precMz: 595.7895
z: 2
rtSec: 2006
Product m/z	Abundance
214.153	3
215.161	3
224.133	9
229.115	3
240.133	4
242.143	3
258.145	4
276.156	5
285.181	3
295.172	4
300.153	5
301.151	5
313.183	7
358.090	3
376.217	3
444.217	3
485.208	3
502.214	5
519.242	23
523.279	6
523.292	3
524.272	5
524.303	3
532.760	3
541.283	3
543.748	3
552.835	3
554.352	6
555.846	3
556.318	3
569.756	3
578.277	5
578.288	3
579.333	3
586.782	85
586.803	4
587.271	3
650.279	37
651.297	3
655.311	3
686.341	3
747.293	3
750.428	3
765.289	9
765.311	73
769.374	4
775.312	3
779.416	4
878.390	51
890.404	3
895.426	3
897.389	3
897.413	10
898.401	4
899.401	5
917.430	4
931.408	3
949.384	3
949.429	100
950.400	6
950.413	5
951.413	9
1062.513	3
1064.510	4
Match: QLALDMNEEK (prob. 0.99)
Calculated mass: 1189.5649 Da
What each peak is: 214.153 a2; 258.145 y2-H2O; 276.156 y2; 295.172 b3-H2O; 300.153 internal ALD; 313.183 b3; 502.214 y4-NH3; 519.242 y4; 523.292 b5-H2O; 524.272 b5-NH3; 586.782 p-H2O++; 587.271 p-NH3++; 650.279 y5; 655.311 b6-NH3; 747.293 y6-H2O; 765.311 y6; 878.390 y7; 897.413 b8-H2O; 898.401 b8-NH3; 899.401 b8-NH3 iso1; 931.408 y8-H2O; 949.429 y8; 1062.513 y9

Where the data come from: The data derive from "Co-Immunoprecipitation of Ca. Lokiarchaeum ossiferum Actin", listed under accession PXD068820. Organism(s): Candidatus Lokiarchaeum ossiferum. Sample details: material: formaldehyde-crosslinked cell lysate; treatment: anti-Lokiactin antibody pull-down; extract: immunoprecipitation, on-bead digest. Proteins were subjected to digestion with trypsin. The peptides were measured on timsTOF HT.